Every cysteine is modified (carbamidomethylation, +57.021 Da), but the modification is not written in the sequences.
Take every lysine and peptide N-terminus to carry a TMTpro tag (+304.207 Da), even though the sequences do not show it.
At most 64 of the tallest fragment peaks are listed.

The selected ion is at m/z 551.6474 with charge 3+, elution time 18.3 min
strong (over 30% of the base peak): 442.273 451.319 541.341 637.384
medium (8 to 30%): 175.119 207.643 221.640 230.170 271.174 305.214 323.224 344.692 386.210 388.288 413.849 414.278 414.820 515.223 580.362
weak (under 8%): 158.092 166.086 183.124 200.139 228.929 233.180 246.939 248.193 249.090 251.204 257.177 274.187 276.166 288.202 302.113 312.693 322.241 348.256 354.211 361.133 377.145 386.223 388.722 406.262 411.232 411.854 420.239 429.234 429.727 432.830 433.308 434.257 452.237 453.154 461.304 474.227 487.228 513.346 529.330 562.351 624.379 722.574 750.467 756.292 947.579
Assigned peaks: 451.319 (y1), 580.362 (y2), 637.384 (y3), 750.467 (y4), 442.273 (b1), 221.640 (b1(2+)), 541.341 (b2), 271.174 (b2(2+)), 344.692 (b3(2+)), 452.237 (b5(2+)), 433.308 (y1-18), 562.351 (y2-18), 624.379 (b3-64), 386.210 (b4-18(2+)), 414.278 (a1), 513.346 (a2), 249.090 (internal-M[+15.9949]T), 305.214 (tag ion)
ID: HVM[+15.9949]TNLGEK
How sure: confident
Mods: oxidation on M3
Monoisotopic mass: 1651.9213 Da
Neutral mass: 1651.920 Da

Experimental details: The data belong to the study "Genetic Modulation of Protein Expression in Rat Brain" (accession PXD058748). The material is from Rattus norvegicus. Experimental condition: material: whole brain. Protease: trypsin. MS/MS on Orbitrap Fusion, fragmentation by HCD.